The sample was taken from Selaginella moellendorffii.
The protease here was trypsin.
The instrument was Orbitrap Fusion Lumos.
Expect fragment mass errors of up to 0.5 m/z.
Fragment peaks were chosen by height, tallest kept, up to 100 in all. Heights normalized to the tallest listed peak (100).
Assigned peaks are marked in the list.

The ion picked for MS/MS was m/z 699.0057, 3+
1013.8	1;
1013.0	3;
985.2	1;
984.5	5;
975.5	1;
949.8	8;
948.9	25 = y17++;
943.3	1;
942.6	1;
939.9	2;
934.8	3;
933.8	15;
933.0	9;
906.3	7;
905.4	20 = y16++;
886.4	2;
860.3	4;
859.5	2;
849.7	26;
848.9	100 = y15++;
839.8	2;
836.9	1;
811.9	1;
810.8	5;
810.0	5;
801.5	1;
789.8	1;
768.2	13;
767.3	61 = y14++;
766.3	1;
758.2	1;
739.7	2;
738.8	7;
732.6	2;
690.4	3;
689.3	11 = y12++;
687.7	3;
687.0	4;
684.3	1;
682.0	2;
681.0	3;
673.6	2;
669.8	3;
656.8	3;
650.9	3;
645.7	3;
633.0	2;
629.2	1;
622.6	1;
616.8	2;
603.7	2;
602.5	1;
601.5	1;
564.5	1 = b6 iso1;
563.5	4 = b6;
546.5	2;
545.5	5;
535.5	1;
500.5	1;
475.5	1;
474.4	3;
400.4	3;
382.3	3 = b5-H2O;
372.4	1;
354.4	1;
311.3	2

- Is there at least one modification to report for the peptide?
  Modifications to report: none.

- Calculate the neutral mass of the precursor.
  Applying (m/z − 1.00728) × 3 yields 2093.995 Da.

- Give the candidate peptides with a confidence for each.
  AGASLYGVSDLESLMTDTHK [99%]

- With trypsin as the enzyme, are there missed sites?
  No, none.

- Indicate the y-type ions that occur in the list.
  y12, y14, y15, y16 and y17.

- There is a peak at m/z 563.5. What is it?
  m/z 563.5 corresponds to b6, i.e. the first 6 residues (AGASLY), charge 1+.

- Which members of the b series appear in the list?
  b6.